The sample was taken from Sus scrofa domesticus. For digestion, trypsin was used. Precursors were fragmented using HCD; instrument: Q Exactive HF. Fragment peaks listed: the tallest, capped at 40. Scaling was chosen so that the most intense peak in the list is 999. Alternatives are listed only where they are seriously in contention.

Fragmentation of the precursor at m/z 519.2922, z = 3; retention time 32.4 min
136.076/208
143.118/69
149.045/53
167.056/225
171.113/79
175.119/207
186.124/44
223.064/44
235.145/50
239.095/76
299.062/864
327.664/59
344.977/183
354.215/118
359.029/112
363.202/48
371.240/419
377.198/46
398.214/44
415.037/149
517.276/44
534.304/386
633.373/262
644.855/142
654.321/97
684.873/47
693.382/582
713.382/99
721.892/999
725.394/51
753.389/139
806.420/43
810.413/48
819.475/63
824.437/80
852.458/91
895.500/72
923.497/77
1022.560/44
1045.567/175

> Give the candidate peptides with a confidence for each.
LGPSRPQ(+0.98)SVVYPVR
Estimated confidence: 98%
Other contenders: none close

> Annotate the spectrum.
m/z 175.119: y1
m/z 371.240: y3
m/z 186.124: y3++
m/z 534.304: y4
m/z 633.373: y5
m/z 819.475: y7
m/z 1045.567: y9
m/z 644.855: y11++
m/z 693.382: y12++
m/z 721.892: y13++
m/z 171.113: b2
m/z 923.497: b9
m/z 1022.560: b10
m/z 354.215: y3-NH3
m/z 517.276: y4-NH3
m/z 684.873: y12-NH3++
m/z 713.382: y13-NH3++
m/z 806.420: b8-H2O
m/z 143.118: a2
m/z 895.500: a9
m/z 398.214: internal-GPSR
m/z 654.321: internal-PSRPQ(+0.98)S
m/z 136.076: imm(Y)

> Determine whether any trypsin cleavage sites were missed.
No, none.

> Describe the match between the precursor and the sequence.
Calculated m/z 519.2912 implies an error of +1.9 ppm.